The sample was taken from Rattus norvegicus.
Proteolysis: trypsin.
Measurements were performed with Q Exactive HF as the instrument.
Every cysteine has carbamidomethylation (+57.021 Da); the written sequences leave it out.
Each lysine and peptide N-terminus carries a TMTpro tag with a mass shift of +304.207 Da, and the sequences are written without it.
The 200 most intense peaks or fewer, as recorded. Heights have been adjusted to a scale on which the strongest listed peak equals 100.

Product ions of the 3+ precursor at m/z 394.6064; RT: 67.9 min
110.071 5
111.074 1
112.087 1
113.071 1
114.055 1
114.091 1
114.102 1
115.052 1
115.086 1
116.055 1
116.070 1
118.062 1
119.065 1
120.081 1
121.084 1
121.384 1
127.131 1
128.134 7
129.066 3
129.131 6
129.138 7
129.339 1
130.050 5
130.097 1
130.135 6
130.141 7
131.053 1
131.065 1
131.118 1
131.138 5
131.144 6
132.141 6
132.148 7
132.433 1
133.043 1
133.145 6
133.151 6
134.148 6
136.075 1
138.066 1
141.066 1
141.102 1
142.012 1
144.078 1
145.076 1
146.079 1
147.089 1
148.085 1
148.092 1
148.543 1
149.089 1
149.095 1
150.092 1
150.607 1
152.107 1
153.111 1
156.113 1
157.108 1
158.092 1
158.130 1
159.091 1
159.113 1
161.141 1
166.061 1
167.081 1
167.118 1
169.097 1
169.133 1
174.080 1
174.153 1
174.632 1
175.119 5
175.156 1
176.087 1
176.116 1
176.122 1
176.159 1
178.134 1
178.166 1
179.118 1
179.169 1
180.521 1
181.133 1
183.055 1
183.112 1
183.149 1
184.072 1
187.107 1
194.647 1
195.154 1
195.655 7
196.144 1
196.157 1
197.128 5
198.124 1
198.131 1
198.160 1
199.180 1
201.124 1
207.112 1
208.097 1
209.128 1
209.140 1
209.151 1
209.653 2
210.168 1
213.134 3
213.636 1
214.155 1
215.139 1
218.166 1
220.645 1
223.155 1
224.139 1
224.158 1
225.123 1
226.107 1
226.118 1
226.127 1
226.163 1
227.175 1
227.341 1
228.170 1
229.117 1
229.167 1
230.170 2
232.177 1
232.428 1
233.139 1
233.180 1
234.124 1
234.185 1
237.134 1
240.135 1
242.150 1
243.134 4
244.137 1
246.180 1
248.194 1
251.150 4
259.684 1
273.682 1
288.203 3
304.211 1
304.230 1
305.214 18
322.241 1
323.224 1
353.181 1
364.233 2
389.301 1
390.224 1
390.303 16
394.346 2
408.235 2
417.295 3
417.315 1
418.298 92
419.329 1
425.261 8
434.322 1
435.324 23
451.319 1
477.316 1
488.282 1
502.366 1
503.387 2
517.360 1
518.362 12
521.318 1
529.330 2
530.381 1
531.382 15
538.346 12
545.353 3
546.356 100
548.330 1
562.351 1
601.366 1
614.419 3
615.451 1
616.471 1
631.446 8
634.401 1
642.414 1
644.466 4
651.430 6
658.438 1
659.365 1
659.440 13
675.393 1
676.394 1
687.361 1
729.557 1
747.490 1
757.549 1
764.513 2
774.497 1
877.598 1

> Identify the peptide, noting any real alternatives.
LIILHLR
Confidence: 99%

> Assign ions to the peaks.
- imm H, 110.071
- imm H 13C, 111.074
- imm R-NH3, 112.087
- reporter, 127.131
- reporter, 128.134
- reporter, 129.131
- reporter, 129.138
- reporter, 130.135
- reporter, 130.141
- reporter, 131.138
- reporter, 131.144
- reporter, 132.141
- reporter, 132.148
- reporter, 133.145
- reporter, 133.151
- reporter, 134.148
- y1-H2O+, 157.108
- y1-NH3+, 158.092
- y1+, 175.119
- int. II-CO, 199.180
- y3++, 213.134
- y3++ 13C, 213.636
- int. LH-CO, 223.155
- int. LH-CO 13C, 224.158
- int. II, 227.175
- int. LH, 251.150
- y2+, 288.203
- cleaved tag, 305.214
- int. ILH, 364.233
- a1+, 390.303
- y3-NH3+, 408.235
- b1+, 418.298
- y3+, 425.261
- int. IILH, 477.316
- a2+, 503.387
- y4-NH3+, 521.318
- b2+, 531.382
- y4+, 538.346
- a3+, 616.471
- y5-NH3+, 634.401
- b3+, 644.466
- y5+, 651.430
- a4+, 729.557
- y6-NH3+, 747.490
- b4+, 757.549
- y6+, 764.513

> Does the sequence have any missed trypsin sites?
None were missed.

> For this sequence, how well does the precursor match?
The deviation from the calculated m/z of 394.6066 is -0.6 ppm.